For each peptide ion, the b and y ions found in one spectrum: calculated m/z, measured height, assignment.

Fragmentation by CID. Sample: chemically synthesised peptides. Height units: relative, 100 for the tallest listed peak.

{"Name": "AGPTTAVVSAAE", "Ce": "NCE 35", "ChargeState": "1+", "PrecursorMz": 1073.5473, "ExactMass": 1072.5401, "peak_list": [[926.49, 100, "b(11)"], [855.46, 53, "b(10)"], [697.39, 44, "b(8)"], [598.32, 21, "b(7)"], [784.42, 19, "b(9)"], [499.25, 6, "b(6)"], [945.49, 6, "y(10)"], [575.30, 4, "y(6)"], [428.21, 2, "b(5)"], [646.34, 2, "y(7)"], [747.39, 1, "y(8)"]]}

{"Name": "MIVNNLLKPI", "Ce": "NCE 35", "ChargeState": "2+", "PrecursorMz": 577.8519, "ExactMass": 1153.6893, "peak_list": [[229.15, 100, "y(2)"], [926.55, 100, "b(8)"], [357.25, 42, "y(3)"], [798.45, 39, "b(7)"], [910.57, 20, "y(8)"], [512.30, 12, "b(9)++"], [470.33, 11, "y(4)"], [685.37, 11, "b(6)"], [811.50, 9, "y(7)"], [245.13, 8, "b(2)"], [455.79, 4, "y(8)++"], [344.20, 3, "b(3)"], [463.78, 3, "b(8)++"], [697.46, 3, "y(6)"], [458.24, 2, "b(4)"], [1023.66, 2, "y(9)"]]}

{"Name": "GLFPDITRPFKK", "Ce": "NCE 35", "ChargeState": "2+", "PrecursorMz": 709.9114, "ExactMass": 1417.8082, "peak_list": [[551.32, 100, "y(9)++"], [624.86, 50, "y(10)++"], [1101.64, 40, "y(9)"], [889.56, 13, "y(7)"], [900.49, 12, "b(8)"], [776.48, 11, "y(6)"], [1272.71, 11, "b(11)"], [519.33, 9, "y(4)"], [445.28, 6, "y(7)++"], [675.43, 5, "y(5)"], [1004.59, 5, "y(8)"], [318.18, 4, "b(3)"], [681.40, 4, "y(11)++"], [1144.61, 3, "b(10)"], [502.80, 2, "y(8)++"], [530.26, 2, "b(5)"], [643.34, 2, "b(6)"], [744.39, 2, "b(7)"], [1248.71, 2, "y(10)"]]}

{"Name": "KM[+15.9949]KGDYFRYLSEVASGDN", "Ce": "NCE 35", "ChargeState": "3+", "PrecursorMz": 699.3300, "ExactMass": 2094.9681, "peak_list": [[817.41, 100, "b(13)++"], [982.46, 97, "b(17)++"], [852.92, 83, "b(14)++"], [896.44, 64, "b(15)++"], [818.37, 20, "y(14)++"], [767.87, 18, "b(12)++"], [392.14, 16, "y(4)"], [924.95, 16, "b(16)++"], [463.18, 14, "y(5)"], [659.83, 13, "b(10)++"], [562.25, 6, "y(6)"], [984.44, 6, "y(17)++"], [576.28, 5, "b(5)"], [691.29, 5, "y(7)"], [305.11, 4, "y(3)"], [778.32, 4, "y(8)"], [248.09, 3, "y(2)"], [521.76, 3, "b(8)++"], [231.13, 2, "b(4)++"], [603.29, 2, "b(9)++"], [679.32, 2, "y(12)++"], [760.85, 2, "y(13)++"], [910.93, 2, "y(16)++"], [605.79, 1, "y(11)++"], [703.35, 1, "b(11)++"], [846.88, 1, "y(15)++"], [886.41, 1, "b(7)"], [1054.47, 1, "y(10)"]]}

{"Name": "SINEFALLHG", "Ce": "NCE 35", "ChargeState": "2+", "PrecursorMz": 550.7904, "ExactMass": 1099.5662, "peak_list": [[900.46, 100, "y(8)"], [513.27, 88, "b(9)++"], [450.73, 60, "y(8)++"], [510.30, 45, "y(5)"], [657.37, 39, "y(6)"], [507.27, 34, "y(9)++"], [439.27, 29, "y(4)"], [786.41, 19, "y(7)"], [201.12, 16, "b(2)"], [444.21, 16, "b(4)"], [662.31, 16, "b(6)"], [326.18, 14, "y(3)"], [213.10, 11, "y(2)"], [591.28, 11, "b(5)"], [315.17, 8, "b(3)"], [888.48, 8, "b(8)"], [775.40, 6, "b(7)"], [329.19, 5, "y(6)++"], [393.71, 3, "y(7)++"]]}

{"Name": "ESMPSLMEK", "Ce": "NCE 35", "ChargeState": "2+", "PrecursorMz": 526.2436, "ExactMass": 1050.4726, "peak_list": [[704.36, 100, "y(6)"], [352.69, 69, "y(6)++"], [407.20, 24, "y(3)"], [607.31, 15, "y(5)"], [418.21, 12, "y(7)++"], [276.16, 7, "y(2)"], [520.28, 6, "y(4)"], [835.41, 5, "y(7)"], [348.12, 3, "b(3)"], [217.08, 1, "b(2)"], [776.33, 1, "b(7)"]]}

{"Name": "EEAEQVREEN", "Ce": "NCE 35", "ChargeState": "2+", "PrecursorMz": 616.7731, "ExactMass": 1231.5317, "peak_list": [[550.75, 100, "b(9)++"], [547.25, 66, "y(4)"], [646.32, 36, "y(5)"], [774.37, 35, "y(6)"], [1100.49, 21, "b(9)"], [587.23, 18, "b(5)"], [686.30, 18, "b(6)"], [974.45, 14, "y(8)"], [842.40, 12, "b(7)"], [459.17, 10, "b(4)"], [552.25, 8, "y(9)++"], [903.42, 8, "y(7)"], [487.73, 7, "y(8)++"], [971.44, 7, "b(8)"], [259.09, 5, "b(2)"], [330.13, 5, "b(3)"], [452.21, 4, "y(7)++"], [387.69, 3, "y(6)++"], [391.15, 2, "y(3)"]]}

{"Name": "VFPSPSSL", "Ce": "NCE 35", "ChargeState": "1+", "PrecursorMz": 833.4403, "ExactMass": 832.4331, "peak_list": [[587.30, 100, "y(6)"], [403.22, 29, "y(4)"], [702.35, 6, "b(7)"], [734.37, 3, "y(7)"], [490.25, 2, "y(5)"], [615.31, 2, "b(6)"]]}

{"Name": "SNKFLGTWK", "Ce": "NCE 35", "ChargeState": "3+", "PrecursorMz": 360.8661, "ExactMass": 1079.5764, "peak_list": [[491.26, 100, "y(4)"], [295.67, 36, "b(5)++"], [477.25, 25, "b(4)"], [440.26, 21, "y(7)++"], [246.13, 16, "y(4)++"], [434.24, 12, "y(3)"], [302.68, 11, "y(5)++"], [330.18, 9, "b(3)"], [333.19, 9, "y(2)"], [497.28, 9, "y(8)++"], [590.33, 9, "b(5)"], [202.08, 7, "b(2)"], [239.13, 5, "b(4)++"], [324.18, 5, "b(6)++"], [604.35, 5, "y(5)"], [217.62, 4, "y(3)++"], [147.11, 2, "y(1)"]]}

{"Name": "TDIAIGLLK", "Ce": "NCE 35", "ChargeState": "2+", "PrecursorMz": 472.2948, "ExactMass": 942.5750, "peak_list": [[727.51, 100, "y(7)"], [614.42, 86, "y(6)"], [217.08, 43, "b(2)"], [543.39, 39, "y(5)"], [430.30, 37, "y(4)"], [330.17, 30, "b(3)"], [401.20, 22, "b(4)"], [514.29, 16, "b(5)"], [364.26, 14, "y(7)++"], [797.48, 13, "b(8)"], [260.20, 9, "y(2)"], [373.28, 9, "y(3)"], [684.39, 8, "b(7)"], [147.11, 7, "y(1)"], [571.31, 5, "b(6)"], [842.53, 4, "y(8)"], [421.77, 3, "y(8)++"]]}

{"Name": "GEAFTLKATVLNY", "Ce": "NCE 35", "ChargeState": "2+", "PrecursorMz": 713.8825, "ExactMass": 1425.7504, "peak_list": [[1131.64, 100, "b(11)"], [623.35, 93, "b(12)++"], [1018.56, 73, "b(10)"], [919.49, 48, "b(9)"], [296.12, 40, "y(2)"], [409.21, 34, "y(3)"], [808.46, 31, "y(7)"], [508.28, 25, "y(4)"], [1022.59, 25, "y(9)"], [619.31, 24, "b(6)"], [609.32, 22, "y(5)"], [566.32, 20, "b(11)++"], [921.54, 20, "y(8)"], [818.44, 17, "b(8)"], [680.36, 13, "y(6)"], [509.78, 12, "b(10)++"], [620.85, 10, "y(11)++"], [685.37, 7, "y(12)++"], [747.40, 7, "b(7)"], [1169.66, 7, "y(10)"], [1245.68, 7, "b(12)"], [405.18, 6, "b(4)"], [409.72, 6, "b(8)++"], [506.22, 6, "b(5)"], [258.11, 4, "b(3)"], [585.33, 4, "y(10)++"], [461.27, 2, "y(8)++"], [1240.69, 2, "y(11)"]]}

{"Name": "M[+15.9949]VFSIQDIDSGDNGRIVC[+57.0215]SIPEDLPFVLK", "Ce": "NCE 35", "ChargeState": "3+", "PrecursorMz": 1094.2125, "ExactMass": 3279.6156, "peak_list": [[1057.59, 100, "y(9)"], [1344.17, 33, "y(24)++"], [1166.09, 31, "y(21)++"], [1517.76, 31, "y(27)++"], [1444.23, 28, "y(26)++"], [1280.14, 26, "y(23)++"], [1065.49, 15, "b(9)"], [1400.71, 14, "y(25)++"], [1222.63, 13, "y(22)++"], [1108.57, 12, "y(20)++"], [1012.46, 10, "b(18)++"], [1417.74, 10, "y(12)"], [716.47, 9, "y(6)"], [932.45, 9, "b(17)++"], [1257.71, 7, "y(11)"], [394.18, 6, "b(3)"], [979.03, 6, "y(17)++"], [1065.06, 6, "y(19)++"], [1112.52, 6, "b(20)++"], [1339.63, 5, "b(24)++"], [603.39, 4, "y(5)"], [837.38, 4, "b(7)"], [882.91, 4, "b(16)++"], [950.47, 4, "b(8)"], [1036.55, 4, "y(18)++"], [1055.98, 4, "b(19)++"], [529.30, 3, "y(9)++"], [594.30, 3, "b(5)"], [815.45, 3, "y(14)++"], [826.37, 3, "b(15)++"], [893.50, 3, "y(15)++"], [922.01, 3, "y(16)++"], [960.54, 3, "y(8)"], [1170.68, 3, "y(10)"], [1324.57, 3, "b(12)"], [1567.76, 3, "b(28)++"], [481.21, 2, "b(4)"], [722.35, 2, "b(6)"], [758.91, 2, "y(13)++"], [831.50, 2, "y(7)"], [1152.52, 2, "b(10)"], [1161.05, 2, "b(21)++"], [1225.57, 2, "b(22)++"], [1388.15, 2, "b(25)++"], [1495.64, 2, "b(14)"], [1511.22, 2, "b(27)++"], [1516.81, 2, "y(13)"], [709.37, 1, "y(12)++"], [1438.62, 1, "b(13)"], [1461.69, 1, "b(26)++"], [1629.89, 1, "y(14)"]]}

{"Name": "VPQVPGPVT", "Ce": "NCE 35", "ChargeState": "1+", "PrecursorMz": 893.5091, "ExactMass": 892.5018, "peak_list": [[470.26, 100, "y(5)"], [774.45, 26, "b(8)"], [424.26, 11, "b(4)"], [569.33, 11, "y(6)"], [325.19, 5, "b(3)"], [578.33, 5, "b(6)"], [794.44, 5, "y(8)"], [316.19, 4, "y(3)"], [373.21, 2, "y(4)"], [675.38, 2, "b(7)"], [521.31, 1, "b(5)"], [697.39, 1, "y(7)"]]}

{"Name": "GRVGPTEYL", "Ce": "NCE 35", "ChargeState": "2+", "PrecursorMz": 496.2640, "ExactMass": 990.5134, "peak_list": [[430.72, 100, "b(8)++"], [697.36, 49, "b(7)"], [295.17, 32, "y(2)"], [860.43, 32, "b(8)"], [568.32, 8, "b(6)"], [778.40, 5, "y(7)"], [214.13, 3, "b(2)"], [349.19, 3, "b(7)++"], [370.22, 3, "b(4)"], [424.21, 3, "y(3)"], [622.31, 3, "y(5)"], [679.33, 3, "y(6)"], [313.20, 2, "b(3)"], [467.75, 1, "y(8)++"]]}